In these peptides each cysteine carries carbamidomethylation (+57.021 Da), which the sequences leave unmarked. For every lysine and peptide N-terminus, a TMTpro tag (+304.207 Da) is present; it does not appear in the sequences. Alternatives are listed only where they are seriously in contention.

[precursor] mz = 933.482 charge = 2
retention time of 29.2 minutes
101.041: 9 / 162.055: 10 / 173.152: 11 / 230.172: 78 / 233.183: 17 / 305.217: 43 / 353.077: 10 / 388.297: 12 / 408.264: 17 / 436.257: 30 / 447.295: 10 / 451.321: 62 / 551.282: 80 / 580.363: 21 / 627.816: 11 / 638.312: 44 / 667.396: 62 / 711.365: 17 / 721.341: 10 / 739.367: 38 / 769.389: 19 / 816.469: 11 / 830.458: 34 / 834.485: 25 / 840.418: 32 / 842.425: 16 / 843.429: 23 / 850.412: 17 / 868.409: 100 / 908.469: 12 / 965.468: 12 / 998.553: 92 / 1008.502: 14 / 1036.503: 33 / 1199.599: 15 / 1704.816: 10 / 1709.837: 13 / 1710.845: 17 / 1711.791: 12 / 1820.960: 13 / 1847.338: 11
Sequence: MDSTEPAYSEK
Est. probability: 99%
Mods: only the fixed ones
Formula: C68[13C]14H130N14[15N]4O28S
Theoretical neutral mass: 1864.9374 Da
Taxon: Mus musculus
Measured neutral mass: 1864.949 Da
Order not shown by the fragments: none
Peak labels:
101.041: 9 "none" / 162.055: 10 "none" / 173.152: 11 "none" / 230.172: 78 "none" / 233.183: 17 "none" / 305.217: 43 "whole tag" / 353.077: 10 "none" / 388.297: 12 "none" / 408.264: 17 "a(1)" / 436.257: 30 "b(1)" / 447.295: 10 "none" / 451.321: 62 "y(1)" / 551.282: 80 "b(2)" / 580.363: 21 "y(2)" / 627.816: 11 "none" / 638.312: 44 "b(3)" / 667.396: 62 "y(3)" / 711.365: 17 "a(4)" / 721.341: 10 "none" / 739.367: 38 "b(4)" / 769.389: 19 "none" / 816.469: 11 "none" / 830.458: 34 "y(4)" / 834.485: 25 "none" / 840.418: 32 "none" / 842.425: 16 "none" / 843.429: 23 "none" / 850.412: 17 "none" / 868.409: 100 "b(5)" / 908.469: 12 "none" / 965.468: 12 "b(6)" / 998.553: 92 "y(6)" / 1008.502: 14 "a(7)" / 1036.503: 33 "b(7)" / 1199.599: 15 "none" / 1704.816: 10 "none" / 1709.837: 13 "none" / 1710.845: 17 "none" / 1711.791: 12 "none" / 1820.960: 13 "none" / 1847.338: 11 "none"

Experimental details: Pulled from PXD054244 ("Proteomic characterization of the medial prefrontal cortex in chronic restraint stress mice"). The specimen is from Mus musculus. Sample details: material: medial prefrontal cortex. Digested with trypsin. Data were collected on Orbitrap Fusion Lumos.